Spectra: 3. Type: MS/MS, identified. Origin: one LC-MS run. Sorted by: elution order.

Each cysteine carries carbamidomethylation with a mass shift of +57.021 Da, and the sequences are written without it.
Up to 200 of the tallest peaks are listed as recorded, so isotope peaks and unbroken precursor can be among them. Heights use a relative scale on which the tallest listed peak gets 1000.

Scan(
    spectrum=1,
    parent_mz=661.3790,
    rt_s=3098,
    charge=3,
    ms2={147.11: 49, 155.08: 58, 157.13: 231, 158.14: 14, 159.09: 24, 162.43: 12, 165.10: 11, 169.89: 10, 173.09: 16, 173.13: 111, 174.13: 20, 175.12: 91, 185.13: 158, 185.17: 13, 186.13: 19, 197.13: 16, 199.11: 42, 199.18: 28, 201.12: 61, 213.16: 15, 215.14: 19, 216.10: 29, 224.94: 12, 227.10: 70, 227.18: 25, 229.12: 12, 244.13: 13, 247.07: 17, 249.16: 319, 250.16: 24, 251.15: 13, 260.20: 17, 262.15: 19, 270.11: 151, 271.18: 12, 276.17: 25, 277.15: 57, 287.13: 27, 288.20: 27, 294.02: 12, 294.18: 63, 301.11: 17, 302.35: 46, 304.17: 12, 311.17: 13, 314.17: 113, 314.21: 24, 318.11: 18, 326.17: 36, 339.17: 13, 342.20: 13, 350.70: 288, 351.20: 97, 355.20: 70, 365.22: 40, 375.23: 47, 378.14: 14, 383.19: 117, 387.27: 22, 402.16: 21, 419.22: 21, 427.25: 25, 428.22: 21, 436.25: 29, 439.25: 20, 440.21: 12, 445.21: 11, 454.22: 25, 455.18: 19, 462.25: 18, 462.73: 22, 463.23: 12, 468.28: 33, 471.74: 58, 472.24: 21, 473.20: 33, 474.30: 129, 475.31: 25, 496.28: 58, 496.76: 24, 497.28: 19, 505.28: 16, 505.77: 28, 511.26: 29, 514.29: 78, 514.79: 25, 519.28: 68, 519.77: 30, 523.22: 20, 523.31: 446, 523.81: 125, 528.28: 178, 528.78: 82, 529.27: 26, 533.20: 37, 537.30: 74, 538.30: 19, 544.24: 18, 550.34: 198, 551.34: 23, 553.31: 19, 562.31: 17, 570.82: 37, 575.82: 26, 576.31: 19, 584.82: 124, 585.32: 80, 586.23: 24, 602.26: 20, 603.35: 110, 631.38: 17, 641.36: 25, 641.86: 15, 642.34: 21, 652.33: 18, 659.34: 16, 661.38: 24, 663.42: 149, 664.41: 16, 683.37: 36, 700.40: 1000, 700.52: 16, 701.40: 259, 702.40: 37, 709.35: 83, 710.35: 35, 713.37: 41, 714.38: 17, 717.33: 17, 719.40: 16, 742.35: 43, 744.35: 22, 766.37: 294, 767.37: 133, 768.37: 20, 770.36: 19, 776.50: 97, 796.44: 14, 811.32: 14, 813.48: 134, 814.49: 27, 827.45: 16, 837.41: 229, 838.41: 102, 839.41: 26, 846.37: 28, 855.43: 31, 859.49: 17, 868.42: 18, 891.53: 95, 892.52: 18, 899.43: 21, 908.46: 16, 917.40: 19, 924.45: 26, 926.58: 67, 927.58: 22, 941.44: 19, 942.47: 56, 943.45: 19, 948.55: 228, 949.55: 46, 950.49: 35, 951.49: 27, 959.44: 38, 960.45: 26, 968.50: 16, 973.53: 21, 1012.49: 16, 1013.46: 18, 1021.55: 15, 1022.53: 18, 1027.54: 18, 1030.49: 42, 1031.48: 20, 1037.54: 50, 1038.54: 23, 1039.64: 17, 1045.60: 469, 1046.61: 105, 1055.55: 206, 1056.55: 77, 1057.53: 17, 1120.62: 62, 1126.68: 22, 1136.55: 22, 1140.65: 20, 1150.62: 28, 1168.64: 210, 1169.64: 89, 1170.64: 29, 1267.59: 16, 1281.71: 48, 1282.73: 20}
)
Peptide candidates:
#1 FKVDHDISLIIPEVLSR at M+1 99%
Chemical formula: C91H149N23O26
What each peak is:
173.13 → int. IS-CO
174.13 → int. IS-CO 13C
175.12 → y1
185.17 → int. VL-CO
199.11 → int. PE-CO
199.18 → int. LI-CO
201.12 → int. IS
213.16 → int. VL
227.10 → int. PE
227.18 → int. LI
229.12 → int. DI
262.15 → y2
276.17 → b2
314.21 → int. ISL
326.17 → int. PEV
342.20 → int. EVL
350.70 → y6 2+
351.20 → y6 2+ 13C
375.23 → b3
419.22 → b7-H2O 2+
428.22 → b7 2+
439.25 → int. IPEV
462.73 → b8-H2O 2+
463.23 → b8-H2O 2+ 13C
471.74 → b8 2+
472.24 → b8 2+ 13C
474.30 → y4
475.31 → y4 13C
519.28 → b9-H2O 2+
528.28 → b9 2+
528.78 → b9 2+ 13C
575.82 → b10-H2O 2+
584.82 → b10 2+
585.32 → b10 2+ 13C
603.35 → y5
641.36 → b11 2+
641.86 → b11 2+ 13C
683.37 → y6-NH3
700.40 → y6
701.40 → y6 13C
742.35 → b6
813.48 → y7
814.49 → y7 13C
855.43 → b7
924.45 → b8-H2O
942.47 → b8
1037.54 → b9-H2O
1038.54 → b9-H2O 13C
1055.55 → b9
1056.55 → b9 13C
1126.68 → y10
1150.62 → b10-H2O
1168.64 → b10
1169.64 → b10 13C
1170.64 → b10 13C2
1281.71 → b11

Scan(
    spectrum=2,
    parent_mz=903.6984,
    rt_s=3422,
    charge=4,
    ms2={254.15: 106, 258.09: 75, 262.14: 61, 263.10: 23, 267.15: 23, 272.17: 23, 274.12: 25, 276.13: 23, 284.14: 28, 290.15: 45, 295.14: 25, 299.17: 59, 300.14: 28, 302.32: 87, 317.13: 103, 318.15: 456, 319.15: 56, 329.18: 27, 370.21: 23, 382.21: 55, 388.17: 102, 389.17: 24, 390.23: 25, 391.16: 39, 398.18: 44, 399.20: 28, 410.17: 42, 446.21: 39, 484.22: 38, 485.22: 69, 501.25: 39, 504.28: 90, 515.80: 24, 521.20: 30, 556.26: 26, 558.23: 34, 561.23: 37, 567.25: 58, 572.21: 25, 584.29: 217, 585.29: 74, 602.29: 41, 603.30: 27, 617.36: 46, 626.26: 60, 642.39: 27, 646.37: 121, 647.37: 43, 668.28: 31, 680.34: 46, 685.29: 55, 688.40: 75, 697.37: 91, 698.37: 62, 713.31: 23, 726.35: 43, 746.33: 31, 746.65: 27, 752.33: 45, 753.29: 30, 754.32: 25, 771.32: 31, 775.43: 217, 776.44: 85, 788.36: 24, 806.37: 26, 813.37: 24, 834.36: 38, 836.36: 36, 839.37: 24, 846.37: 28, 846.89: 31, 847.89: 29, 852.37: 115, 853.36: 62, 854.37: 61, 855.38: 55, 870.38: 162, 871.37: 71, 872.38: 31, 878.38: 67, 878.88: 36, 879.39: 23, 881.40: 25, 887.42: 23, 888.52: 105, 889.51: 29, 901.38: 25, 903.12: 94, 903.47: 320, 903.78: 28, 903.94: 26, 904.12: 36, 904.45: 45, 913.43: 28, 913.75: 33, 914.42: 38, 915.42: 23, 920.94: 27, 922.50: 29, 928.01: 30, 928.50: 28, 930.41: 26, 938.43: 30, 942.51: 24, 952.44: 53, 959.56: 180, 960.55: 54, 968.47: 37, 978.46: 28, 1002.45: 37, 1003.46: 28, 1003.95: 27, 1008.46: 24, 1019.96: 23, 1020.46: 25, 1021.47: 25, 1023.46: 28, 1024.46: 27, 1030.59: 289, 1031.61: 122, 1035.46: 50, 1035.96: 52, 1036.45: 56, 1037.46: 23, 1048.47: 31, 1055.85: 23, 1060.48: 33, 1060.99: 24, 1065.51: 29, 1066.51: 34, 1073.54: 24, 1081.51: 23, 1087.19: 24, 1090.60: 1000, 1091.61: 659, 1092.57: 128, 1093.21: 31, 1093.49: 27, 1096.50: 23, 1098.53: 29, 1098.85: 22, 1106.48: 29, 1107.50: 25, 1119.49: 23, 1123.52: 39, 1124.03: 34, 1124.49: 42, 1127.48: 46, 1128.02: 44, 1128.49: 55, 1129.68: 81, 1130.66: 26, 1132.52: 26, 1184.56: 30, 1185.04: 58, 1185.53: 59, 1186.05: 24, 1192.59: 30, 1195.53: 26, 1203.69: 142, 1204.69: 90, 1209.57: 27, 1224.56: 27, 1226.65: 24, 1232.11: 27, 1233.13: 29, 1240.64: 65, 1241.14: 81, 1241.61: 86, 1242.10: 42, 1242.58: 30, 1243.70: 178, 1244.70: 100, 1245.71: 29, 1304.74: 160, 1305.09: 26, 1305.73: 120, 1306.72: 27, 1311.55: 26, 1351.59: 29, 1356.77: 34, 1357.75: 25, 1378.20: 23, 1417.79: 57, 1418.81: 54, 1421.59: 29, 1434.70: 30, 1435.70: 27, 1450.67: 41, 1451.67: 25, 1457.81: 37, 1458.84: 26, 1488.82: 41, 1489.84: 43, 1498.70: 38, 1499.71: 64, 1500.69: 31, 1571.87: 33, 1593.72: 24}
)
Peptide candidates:
#1 M[Oxidation]AVQDFFFQPHYNNPWNTLNVAAISAINKKD at M+2 99%
Chemical formula: C165H241N43O47S
What each peak is:
254.15 → b3-CH4SO
262.14 → y2
290.15 → a3
299.17 → int. AVQ
300.14 → b3-H2O
318.15 → b3
319.15 → b3 13C
329.18 → int. NTL
382.21 → b4-CH4SO
390.23 → y3
391.16 → int. QDF
398.18 → int. PHY
410.17 → int. DFF
446.21 → b4
504.28 → y4
515.80 → y10 2+
561.23 → b5
617.36 → y5
688.40 → y6
775.43 → y7
776.44 → y7 13C
878.38 → b14 2+
878.88 → b14 2+ 13C
888.52 → y8
928.01 → y17 2+
938.43 → b8-CH4SO
942.51 → y9-NH3
959.56 → y9
960.55 → y9 13C
1002.45 → b8
1019.96 → b16 2+
1020.46 → b16 2+ 13C
1030.59 → y10
1127.48 → b18 2+
1226.65 → y12-NH3
1232.11 → y22-NH3 2+
1240.64 → y22 2+
1241.14 → y22 2+ 13C
1243.70 → y12
1244.70 → y12 13C
1245.71 → y12 13C2
1356.77 → y13
1378.20 → y24 2+
1457.81 → y14
1571.87 → y15

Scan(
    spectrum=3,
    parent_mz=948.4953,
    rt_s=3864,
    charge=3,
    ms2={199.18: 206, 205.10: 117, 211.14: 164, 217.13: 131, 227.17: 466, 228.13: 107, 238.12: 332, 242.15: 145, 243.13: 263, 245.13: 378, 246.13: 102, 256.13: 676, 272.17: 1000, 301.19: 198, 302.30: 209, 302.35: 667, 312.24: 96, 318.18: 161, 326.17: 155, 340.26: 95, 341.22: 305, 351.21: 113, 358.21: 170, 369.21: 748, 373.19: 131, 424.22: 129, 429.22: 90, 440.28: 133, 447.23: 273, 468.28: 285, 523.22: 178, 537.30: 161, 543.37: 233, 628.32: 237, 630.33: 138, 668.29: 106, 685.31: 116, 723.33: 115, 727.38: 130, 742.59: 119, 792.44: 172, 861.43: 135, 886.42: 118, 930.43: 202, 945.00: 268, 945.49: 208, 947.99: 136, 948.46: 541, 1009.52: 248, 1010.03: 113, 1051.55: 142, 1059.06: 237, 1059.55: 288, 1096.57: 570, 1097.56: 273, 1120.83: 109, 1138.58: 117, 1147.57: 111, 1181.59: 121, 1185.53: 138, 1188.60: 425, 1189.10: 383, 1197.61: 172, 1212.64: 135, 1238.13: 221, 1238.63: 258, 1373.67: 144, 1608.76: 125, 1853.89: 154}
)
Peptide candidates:
#1 PSALVCVVEGFEPIECVTVVDVLRR 85%
Chemical formula: C125H207N33O38S2
What each peak is:
228.13 → a3
238.12 → b3-H2O
256.13 → b3
341.22 → a4
351.21 → b4-H2O
369.21 → b4
373.19 → int. LVC
440.28 → a5
468.28 → b5
543.37 → y4
628.32 → b6
727.38 → b7
945.00 → y16 2+
1009.52 → y17 2+
1010.03 → y17 2+ 13C
1059.06 → y18 2+
1188.60 → y20 2+
1189.10 → y20 2+ 13C
1238.13 → y21 2+
1238.63 → y21 2+ 13C

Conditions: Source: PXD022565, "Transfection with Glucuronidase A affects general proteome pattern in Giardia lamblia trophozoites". The sample is from Giardia duodenalis assemblage B. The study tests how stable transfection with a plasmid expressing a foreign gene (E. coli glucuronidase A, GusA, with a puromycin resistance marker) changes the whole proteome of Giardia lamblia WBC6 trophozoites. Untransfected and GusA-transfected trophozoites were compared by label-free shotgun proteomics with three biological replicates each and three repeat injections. Conditions of this sample: strain: WBC6; material: trophozoites; genotype: wild type (untransfected); medium: modified TYI-S-33. The proteins had been digested by trypsin. How were the spectra acquired? On Q Exactive HF, using HCD.